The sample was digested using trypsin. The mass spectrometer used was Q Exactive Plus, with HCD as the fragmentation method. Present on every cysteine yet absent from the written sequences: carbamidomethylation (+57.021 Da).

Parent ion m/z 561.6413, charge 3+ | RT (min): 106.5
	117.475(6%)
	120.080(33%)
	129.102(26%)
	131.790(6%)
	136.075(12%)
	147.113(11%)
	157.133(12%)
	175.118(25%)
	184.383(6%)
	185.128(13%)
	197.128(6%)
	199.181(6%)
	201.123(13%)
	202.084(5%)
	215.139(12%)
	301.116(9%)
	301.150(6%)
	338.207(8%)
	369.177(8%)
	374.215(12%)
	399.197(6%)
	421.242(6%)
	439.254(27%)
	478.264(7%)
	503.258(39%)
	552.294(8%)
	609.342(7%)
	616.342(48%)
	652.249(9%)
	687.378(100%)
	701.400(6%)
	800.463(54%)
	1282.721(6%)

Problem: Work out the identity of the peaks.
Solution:
157.133	internal LA-CO
175.118	y(1)
185.128	internal LA
197.128	a(2)
202.084	internal SN
215.139	internal LT
301.150	internal SNV
338.207	b(3)
374.215	y(3)
421.242	b(4)-H2O
439.254	b(4)
478.264	b(5)-H2O
503.258	y(4)
616.342	y(5)
687.378	y(6)
800.463	y(7)

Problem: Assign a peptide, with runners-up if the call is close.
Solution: [Gln->pyro-Glu]-QLLTGSSNVLALEQAR (confident)

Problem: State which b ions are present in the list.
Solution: b3 and b4.

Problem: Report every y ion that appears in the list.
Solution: y1, y3, y4, y5, y6 and y7.

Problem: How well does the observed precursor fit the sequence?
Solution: The mass error is +1.3 ppm, as the calculated m/z is 561.6406.

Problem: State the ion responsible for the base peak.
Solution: m/z 687.378 is assigned as y(6), that is, the last 6 residues (ALEQAR), charge 1+.